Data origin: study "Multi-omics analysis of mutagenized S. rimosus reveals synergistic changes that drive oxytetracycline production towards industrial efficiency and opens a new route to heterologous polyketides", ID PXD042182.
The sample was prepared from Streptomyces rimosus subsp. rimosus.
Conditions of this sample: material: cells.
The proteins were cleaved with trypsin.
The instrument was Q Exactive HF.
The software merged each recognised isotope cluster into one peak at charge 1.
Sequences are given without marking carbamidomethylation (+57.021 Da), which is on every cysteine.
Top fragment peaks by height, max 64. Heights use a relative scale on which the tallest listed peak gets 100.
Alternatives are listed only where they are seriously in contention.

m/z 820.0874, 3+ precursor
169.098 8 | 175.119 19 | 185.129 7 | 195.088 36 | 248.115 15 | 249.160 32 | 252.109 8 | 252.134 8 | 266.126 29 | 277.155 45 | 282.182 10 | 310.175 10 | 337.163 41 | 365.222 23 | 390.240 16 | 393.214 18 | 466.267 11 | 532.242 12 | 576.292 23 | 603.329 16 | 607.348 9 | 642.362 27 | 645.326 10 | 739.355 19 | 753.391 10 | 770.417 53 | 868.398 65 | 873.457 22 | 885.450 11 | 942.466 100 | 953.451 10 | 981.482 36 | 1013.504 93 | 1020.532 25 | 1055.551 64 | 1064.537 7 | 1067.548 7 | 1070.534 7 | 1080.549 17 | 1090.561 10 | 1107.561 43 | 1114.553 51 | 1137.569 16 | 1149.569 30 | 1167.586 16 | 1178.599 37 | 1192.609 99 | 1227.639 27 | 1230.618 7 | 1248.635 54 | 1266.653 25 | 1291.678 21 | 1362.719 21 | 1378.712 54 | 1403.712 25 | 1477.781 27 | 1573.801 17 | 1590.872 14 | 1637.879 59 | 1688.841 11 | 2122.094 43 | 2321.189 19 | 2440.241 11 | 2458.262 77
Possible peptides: {"HGAAPAAYEIVSVHIGDQPGELAR": "very high"}
Mods: none
Elemental formula: C108H168N32O34
Calculated monoisotopic mass: 2457.2401 Da
Bonds covered: 17 of 23
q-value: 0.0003
From protein: Prephenate dehydrogenase (SRIMR7_32390, A0ABY3Z977)
Taxon: Streptomyces rimosus
Annotation: 175.119 y(1)+ | 642.362 y(6)+ | 770.417 y(7)+ | 885.450 y(8)+ | 942.466 y(9)+ | 1055.551 y(10)+ | 1192.609 y(11)+ | 1291.678 y(12)+ | 1378.712 y(13)+ | 1477.781 y(14)+ | 1590.872 y(15)+ | 2122.094 y(20)+ | 2321.189 y(23)+ | 195.088 b(2)+ | 266.126 b(3)+ | 337.163 b(4)+ | 576.292 b(7)+ | 739.355 b(8)+ | 868.398 b(9)+ | 981.482 b(10)+ | 1080.549 b(11)+ | 1167.586 b(12)+ | 1266.653 b(13)+ | 1403.712 b(14)+ | 1688.841 b(17)+ | 753.391 y(7)-NH3+ | 248.115 b(3)-H2O+ | 1149.569 b(12)-H2O+ | 1248.635 b(13)-H2O+ | 2458.262 prec+ | 169.098 internal AP | 185.129 internal LA | 532.242 internal PAAYE | 645.326 internal PAAYEI